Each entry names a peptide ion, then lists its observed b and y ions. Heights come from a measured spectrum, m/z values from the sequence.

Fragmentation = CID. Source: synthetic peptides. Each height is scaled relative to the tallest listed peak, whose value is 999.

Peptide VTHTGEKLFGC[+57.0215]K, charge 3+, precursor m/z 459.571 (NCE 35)
147.113	13	y1
154.075	1	y2 2+
182.586	1	y3 2+
201.123	166	b2
220.119	1	b4 2+
248.629	3	b5 2+
256.120	9	y4 2+
312.662	166	y5 2+
313.151	166	b6 2+
338.182	73	b3
364.165	195	y3
376.710	51	y6 2+
377.198	82	b7 2+
433.740	300	b8 2+
439.230	165	b4
441.231	71	y7 2+
469.742	114	y8 2+
496.251	16	b5
507.274	452	b9 2+
511.233	533	y4
520.266	403	y9 2+
535.785	23	b10 2+
588.795	999	y10 2+
615.800	90	b11 2+
624.317	272	y5
625.294	221	b6
639.319	769	y11 2+
752.412	17	y6
753.389	125	b7
866.473	6	b8
881.455	2	y7
938.476	27	y8
1013.541	3	b9
1039.524	16	y9
1070.563	2	b10

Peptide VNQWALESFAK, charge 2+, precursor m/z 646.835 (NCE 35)
214.119	122	b2
218.150	48	y2
342.177	253	b3
365.218	121	y3
383.211	6	y7 2+
452.250	517	y4
476.250	14	y8 2+
528.257	382	b4
540.280	493	y9 2+
581.293	582	y5
597.301	268	y10 2+
599.294	240	b5
694.377	513	y6
712.378	171	b6
765.414	999	y7
841.420	266	b7
928.452	74	b8
951.493	923	y8
1075.521	54	b9
1079.552	526	y9
1146.558	132	b10
1193.595	41	y10

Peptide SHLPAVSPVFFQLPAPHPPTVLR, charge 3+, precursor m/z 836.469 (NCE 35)
288.203	1	y2
293.190	2	y5 2+
338.182	92	b3
387.271	4	y3
395.216	4	b8 2+
410.245	2	y7 2+
435.235	1	b4
488.319	1	y4
494.290	5	y9 2+
506.272	8	b5
518.285	4	b10 2+
542.817	14	y10 2+
585.372	2	y5
591.819	7	b11 2+
599.359	7	y11 2+
605.341	26	b6
655.848	5	b12 2+
663.388	8	y12 2+
682.425	31	y6
692.373	14	b7
712.390	4	b13 2+
736.922	13	y13 2+
760.917	10	b14 2+
789.425	16	b8
796.435	2	b15 2+
810.456	9	y14 2+
819.484	62	y7
888.494	5	b9
908.517	47	y16 2+
913.491	12	b17 2+
916.536	11	y8
952.033	69	y17 2+
987.573	9	y9
1001.567	22	y18 2+
1010.544	3	b19 2+
1035.562	2	b10
1037.086	15	y19 2+
1084.626	39	y10
1085.612	999	y20 2+
1110.602	3	b21 2+
1142.154	162	y21 2+
1182.631	1	b11
1197.710	7	y11
1210.684	2	y22 2+
1310.689	1	b12
1325.769	3	y12
1423.773	4	b13
1591.863	1	b15
1816.027	1	y16

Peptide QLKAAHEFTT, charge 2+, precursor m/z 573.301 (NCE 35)
221.113	190	y2
242.150	97	b2
256.663	7	b5 2+
353.164	114	y6 2+
368.182	114	y3
370.245	41	b3
389.714	78	b7 2+
441.282	152	b4
463.248	350	b8 2+
497.224	213	y4
509.272	135	y9 2+
512.319	166	b5
513.772	999	b9 2+
634.283	221	y5
649.378	144	b6
705.320	106	y6
776.357	240	y7
778.421	197	b7
904.452	277	y8
925.489	136	b8
1017.536	13	y9
1026.537	7	b9

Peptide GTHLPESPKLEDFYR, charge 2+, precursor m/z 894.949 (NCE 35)
296.135	95	b3
338.182	4	y2
409.219	138	b4
410.203	18	b8 2+
474.251	1	b9 2+
485.251	108	y3
506.272	6	b5
530.793	2	b10 2+
534.280	3	y8 2+
577.796	6	y9 2+
595.314	4	b11 2+
600.278	41	y4
635.315	20	b6
642.317	12	y10 2+
690.843	83	y11 2+
722.347	42	b7
729.320	26	y5
747.385	78	y12 2+
807.894	8	b14 2+
815.915	96	y13 2+
819.400	15	b8
842.404	27	y6
866.439	24	y14 2+
947.495	8	b9
970.499	10	y7
1060.579	7	b10
1067.552	101	y8
1154.584	79	y9
1189.621	30	b11
1283.627	17	y10
1304.648	92	b12
1380.679	999	y11
1451.717	3	b13
1493.763	51	y12
1614.780	9	b14

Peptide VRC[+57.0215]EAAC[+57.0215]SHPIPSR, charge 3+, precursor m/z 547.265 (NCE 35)
175.119	35	y1
180.106	3	y3 2+
236.648	6	y4 2+
256.177	22	b2
262.151	16	y2
273.129	5	b4 2+
285.174	30	y5 2+
308.647	10	b5 2+
344.166	23	b6 2+
353.703	38	y6 2+
359.204	130	y3
397.219	28	y7 2+
416.207	32	b3
424.181	23	b7 2+
467.697	30	b8 2+
472.288	56	y4
477.235	50	y8 2+
536.227	329	b9 2+
545.250	1	b4
569.341	999	y5
584.753	27	b10 2+
616.287	28	b5
641.295	108	b11 2+
687.324	82	b6
692.808	57	y12 2+
706.399	42	y6
733.337	43	b13 2+
770.859	12	y13 2+
793.432	24	y7
847.355	88	b7
934.387	138	b8
953.462	4	y8
1024.499	1	y9
1071.446	44	b9
1095.536	1	y10
1281.583	3	b11

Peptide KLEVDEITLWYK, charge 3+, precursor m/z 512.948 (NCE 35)
147.113	9	y1
155.592	1	y2 2+
186.118	4	b3 2+
242.186	13	b2
248.631	7	y3 2+
293.166	13	b5 2+
305.173	85	y4 2+
310.176	182	y2
355.697	287	y5 2+
357.687	67	b6 2+
371.229	46	b3
412.239	169	y6 2+
414.229	305	b7 2+
464.753	346	b8 2+
470.297	68	b4
476.761	38	y7 2+
496.255	514	y3
534.274	12	y8 2+
583.808	9	y9 2+
585.324	58	b5
609.340	412	y4
614.335	77	b10 2+
648.330	10	y10 2+
695.866	104	b11 2+
704.872	12	y11 2+
710.387	999	y5
714.367	791	b6
823.471	55	y6
827.451	253	b7
928.499	49	b8
952.514	6	y7
1041.583	10	b9
1227.662	3	b10

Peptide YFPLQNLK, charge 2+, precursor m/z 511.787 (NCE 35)
147.113	1	y1
260.197	1	y2
311.139	336	b2
356.721	550	y6 2+
374.240	6	y3
408.192	5	b3
430.255	11	y7 2+
502.298	15	y4
521.276	3	b4
615.382	12	y5
649.334	4	b5
712.435	999	y6
763.377	1	b6
859.504	4	y7
876.461	4	b7

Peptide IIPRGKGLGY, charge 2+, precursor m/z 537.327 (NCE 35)
182.081	65	y1
227.175	84	b2
239.103	47	y2
269.155	4	y5 2+
269.179	4	b5 2+
324.228	5	b3
333.227	5	b6 2+
352.187	11	y3
361.737	10	b7 2+
409.208	29	y4
418.279	23	b8 2+
424.243	999	y8 2+
446.790	79	b9 2+
480.329	81	b4
480.785	81	y9 2+
537.303	6	y5
537.351	6	b5
594.325	14	y6
665.446	53	b6
722.467	18	b7
750.426	6	y7
835.551	31	b8
847.478	656	y8
892.573	34	b9
960.562	7	y9